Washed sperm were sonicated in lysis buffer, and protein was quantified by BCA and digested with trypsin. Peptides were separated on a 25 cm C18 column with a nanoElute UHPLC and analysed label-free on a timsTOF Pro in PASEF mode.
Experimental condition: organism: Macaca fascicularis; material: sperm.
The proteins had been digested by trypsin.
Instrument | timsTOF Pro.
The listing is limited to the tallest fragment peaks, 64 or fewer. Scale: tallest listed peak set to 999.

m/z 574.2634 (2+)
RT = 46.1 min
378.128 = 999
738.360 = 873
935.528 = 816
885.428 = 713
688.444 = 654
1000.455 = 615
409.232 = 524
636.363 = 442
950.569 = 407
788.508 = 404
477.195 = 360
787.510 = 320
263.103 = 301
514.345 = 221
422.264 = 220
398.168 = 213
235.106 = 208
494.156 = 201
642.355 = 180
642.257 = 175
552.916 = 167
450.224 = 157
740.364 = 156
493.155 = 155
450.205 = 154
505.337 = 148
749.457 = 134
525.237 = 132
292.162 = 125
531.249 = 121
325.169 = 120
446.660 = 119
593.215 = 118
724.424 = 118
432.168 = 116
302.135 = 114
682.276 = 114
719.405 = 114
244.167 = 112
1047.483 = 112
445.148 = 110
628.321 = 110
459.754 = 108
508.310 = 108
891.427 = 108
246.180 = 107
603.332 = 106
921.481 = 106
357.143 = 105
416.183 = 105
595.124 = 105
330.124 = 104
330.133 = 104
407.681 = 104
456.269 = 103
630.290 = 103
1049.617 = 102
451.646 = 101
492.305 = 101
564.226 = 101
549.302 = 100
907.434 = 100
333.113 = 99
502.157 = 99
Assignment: FDFDDVYVK (almost certain, 99%)
Mods: none; Molecular formula: C55H74N10O17; Theoretical neutral mass: 1146.5233 Da; Explained intensity: 32%; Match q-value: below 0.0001; Peptide ends: one end was not made by the enzyme; Residues whose order the peaks leave open: V6-Y7, V8-K9
Marked peaks: 378.128 = int(DFD), 738.360 = y6, 885.428 = y7, 1000.455 = y8, 477.195 = int(FDDV), 263.103 = b2, 235.106 = a2, 493.155 = int(DFDD), 508.310 = y4, 246.180 = y2